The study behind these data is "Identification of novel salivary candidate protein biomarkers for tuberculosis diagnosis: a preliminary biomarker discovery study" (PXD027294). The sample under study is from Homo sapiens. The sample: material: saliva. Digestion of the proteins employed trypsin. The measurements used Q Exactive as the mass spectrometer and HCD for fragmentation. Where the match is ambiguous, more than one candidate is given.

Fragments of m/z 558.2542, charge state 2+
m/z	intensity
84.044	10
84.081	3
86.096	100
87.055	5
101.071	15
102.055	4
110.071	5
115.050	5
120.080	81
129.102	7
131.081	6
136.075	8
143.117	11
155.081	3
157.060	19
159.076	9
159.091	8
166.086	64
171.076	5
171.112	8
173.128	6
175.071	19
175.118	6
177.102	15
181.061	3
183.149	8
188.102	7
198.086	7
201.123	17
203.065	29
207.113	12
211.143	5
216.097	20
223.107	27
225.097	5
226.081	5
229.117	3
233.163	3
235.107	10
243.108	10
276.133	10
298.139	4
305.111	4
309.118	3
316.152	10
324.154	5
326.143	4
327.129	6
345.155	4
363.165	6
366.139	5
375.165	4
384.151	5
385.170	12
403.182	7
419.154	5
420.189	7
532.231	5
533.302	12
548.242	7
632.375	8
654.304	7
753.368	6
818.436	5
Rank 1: SDISFQNTGF - 99%
PTMs: none; Formula: C49H70N12O18; Calculated mass: 1114.4931 Da; Mass error: +0.7 ppm; Intensity explained: 71%; Cleavages seen: 6 of 9; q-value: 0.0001; Measured neutral mass: 1114.494 Da; Specificity: one end was not made by the enzyme
Fragment annotation: 84.044 (imm Q-17), 86.096 (imm L/I), 87.055 (imm N), 101.071 (imm Q), 120.080 (imm F), 131.081 (int(TG-28)), 159.076 (int(TG)), 166.086 (y1), 173.128 (int(IS-28)), 175.071 (a2), 188.102 (int(NT-28)), 198.086 (int(NT-18)), 201.123 (int(IS)), 203.065 (b2), 207.113 (int(SF-28)), 216.097 (int(NT)), 223.107 (y2), 229.117 (int(DI)), 235.107 (int(SF)), 243.108 (int(QN)), 276.133 (int(FQ)), 298.139 (b3-18), 316.152 (b3), 324.154 (y3), 345.155 (int(SFQ-18)), 363.165 (int(SFQ)), 385.170 (b4-18), 403.182 (b4), 420.189 (y4-18), 548.242 (y5-18)